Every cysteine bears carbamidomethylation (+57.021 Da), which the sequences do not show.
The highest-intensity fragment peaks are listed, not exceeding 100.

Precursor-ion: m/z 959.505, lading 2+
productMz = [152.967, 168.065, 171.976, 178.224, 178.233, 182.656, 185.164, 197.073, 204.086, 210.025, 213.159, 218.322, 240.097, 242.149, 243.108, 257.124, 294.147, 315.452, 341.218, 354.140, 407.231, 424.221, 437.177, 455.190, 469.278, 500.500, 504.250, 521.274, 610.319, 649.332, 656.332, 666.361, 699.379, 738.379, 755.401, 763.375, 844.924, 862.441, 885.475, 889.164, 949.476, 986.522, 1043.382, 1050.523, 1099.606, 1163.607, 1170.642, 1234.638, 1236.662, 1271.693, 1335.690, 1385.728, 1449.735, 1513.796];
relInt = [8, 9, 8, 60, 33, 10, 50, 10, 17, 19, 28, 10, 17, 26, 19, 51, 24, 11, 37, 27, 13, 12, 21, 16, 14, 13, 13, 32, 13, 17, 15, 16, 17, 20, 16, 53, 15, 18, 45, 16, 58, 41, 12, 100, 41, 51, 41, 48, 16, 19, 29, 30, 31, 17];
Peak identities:
a2 185.164
b2 213.159
int(IQ) 242.149
int(QN) 243.108
int(QQ) 257.124
y2 294.147
b3 341.218
y3 407.231
b4 469.278
y4-NH3 504.250
y4 521.274
y5 649.332
b6-H2O 666.361
y6-CH4SO 699.379
b7-NH3 738.379
b7 755.401
y6 763.375
y7 862.441
y8-CH4SO 885.475
y8 949.476
y9-CH4SO 986.522
y9 1050.523
y10-CH4SO 1099.606
y10 1163.607
y11-CH4SO 1170.642
y11 1234.638
y12-CH4SO 1271.693
y12 1335.690
y13-CH4SO 1385.728
y13 1449.735
y14-CH4SO 1513.796
Possible sequences:
1. VIQQNTALTSVNQNLM(ox)K, high, 99%
Mods: oxidation on M16; Calculated mass: 1916.9990 Da; Cleavages seen: 14 of 16; Order not fixed by the main ion series: V1-I2, M16-K17

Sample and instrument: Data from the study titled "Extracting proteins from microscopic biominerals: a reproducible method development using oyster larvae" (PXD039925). Sample organism: Magallana hongkongensis. Experimental condition: material: larval shell; time: larva. The proteins had been digested by trypsin. Peptides were fragmented with HCD and the spectra were recorded on Orbitrap Fusion Lumos.